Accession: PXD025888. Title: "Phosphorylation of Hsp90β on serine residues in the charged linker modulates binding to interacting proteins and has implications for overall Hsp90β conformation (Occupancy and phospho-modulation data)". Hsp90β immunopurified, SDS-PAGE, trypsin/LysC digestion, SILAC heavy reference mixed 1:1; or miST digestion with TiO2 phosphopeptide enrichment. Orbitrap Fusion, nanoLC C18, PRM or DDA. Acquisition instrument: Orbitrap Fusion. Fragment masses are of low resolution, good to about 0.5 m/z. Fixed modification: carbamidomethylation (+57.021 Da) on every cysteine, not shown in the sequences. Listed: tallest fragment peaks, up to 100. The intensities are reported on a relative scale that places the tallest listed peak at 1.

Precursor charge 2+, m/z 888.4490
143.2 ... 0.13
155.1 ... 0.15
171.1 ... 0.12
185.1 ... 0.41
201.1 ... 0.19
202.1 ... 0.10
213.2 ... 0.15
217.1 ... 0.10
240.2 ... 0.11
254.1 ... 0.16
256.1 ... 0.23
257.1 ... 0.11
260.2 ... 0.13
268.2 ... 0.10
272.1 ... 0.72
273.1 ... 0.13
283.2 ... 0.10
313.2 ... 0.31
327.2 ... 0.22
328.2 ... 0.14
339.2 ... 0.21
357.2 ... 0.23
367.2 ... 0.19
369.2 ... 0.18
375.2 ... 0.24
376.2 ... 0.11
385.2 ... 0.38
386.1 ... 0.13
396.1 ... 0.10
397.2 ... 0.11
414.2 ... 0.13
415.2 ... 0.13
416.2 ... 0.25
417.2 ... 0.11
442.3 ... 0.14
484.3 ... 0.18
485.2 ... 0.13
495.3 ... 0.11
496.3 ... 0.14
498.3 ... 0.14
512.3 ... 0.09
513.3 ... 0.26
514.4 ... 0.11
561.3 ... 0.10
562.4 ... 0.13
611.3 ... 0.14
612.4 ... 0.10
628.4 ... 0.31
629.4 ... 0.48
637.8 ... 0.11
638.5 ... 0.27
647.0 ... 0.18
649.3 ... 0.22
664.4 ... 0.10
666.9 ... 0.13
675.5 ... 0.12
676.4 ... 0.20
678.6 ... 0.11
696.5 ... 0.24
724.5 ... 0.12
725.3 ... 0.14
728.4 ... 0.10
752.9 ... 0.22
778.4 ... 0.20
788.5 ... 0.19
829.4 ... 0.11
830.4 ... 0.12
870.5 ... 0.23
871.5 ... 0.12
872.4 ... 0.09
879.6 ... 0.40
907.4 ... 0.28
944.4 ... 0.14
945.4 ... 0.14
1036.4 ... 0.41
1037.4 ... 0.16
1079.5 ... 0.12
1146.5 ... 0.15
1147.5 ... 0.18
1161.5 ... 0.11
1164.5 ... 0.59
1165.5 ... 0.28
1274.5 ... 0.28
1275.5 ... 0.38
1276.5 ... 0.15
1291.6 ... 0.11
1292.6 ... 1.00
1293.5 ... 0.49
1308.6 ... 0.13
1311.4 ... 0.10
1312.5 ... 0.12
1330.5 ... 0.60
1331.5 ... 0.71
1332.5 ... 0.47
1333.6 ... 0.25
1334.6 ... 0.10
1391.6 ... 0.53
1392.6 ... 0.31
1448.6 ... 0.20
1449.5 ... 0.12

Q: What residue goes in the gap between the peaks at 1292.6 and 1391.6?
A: The residue matching the gap of 99.0 is valine (V), residue mass 99.1.

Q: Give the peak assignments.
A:
y1	185.1
y2	313.2
y3	442.3
y4	513.3
y5	649.3
y6	778.4
y7	907.4
y8	1036.4
y9	1164.5
y10	1292.6
y10 2+	647.0
y11	1391.6
y11 2+	696.5
y12 2+	752.9
y13 2+	788.5
b2	201.1
b3	272.1
b4	385.2
b5	484.3
y9-H2O	1146.5
y9-NH3	1147.5
b3-H2O	254.1
b4-H2O	367.2
a4	357.2
precursor-H2O 2+	879.6
b4 M+1	386.1
y4 M+1	514.4
y8 M+1	1037.4
y9 M+1	1165.5
y10 M+1	1293.5
y11 M+1	1392.6

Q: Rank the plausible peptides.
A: EAALVQQEEEK[Label:13C(6)15N(2)]AEQR[Label:13C(6)15N(4)], probability 99%

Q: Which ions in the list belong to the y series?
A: y1, y2, y3, y4, y5, y6, y7, y8, y9, y10, y11, y12 and y13.

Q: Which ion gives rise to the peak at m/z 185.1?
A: Peak m/z 185.1 -> y1: the last residue (R), charge 1+.

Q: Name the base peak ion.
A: The m/z 1292.6 peak is y10, meaning the last 10 residues (QQEEEKAEQR), charge 1+.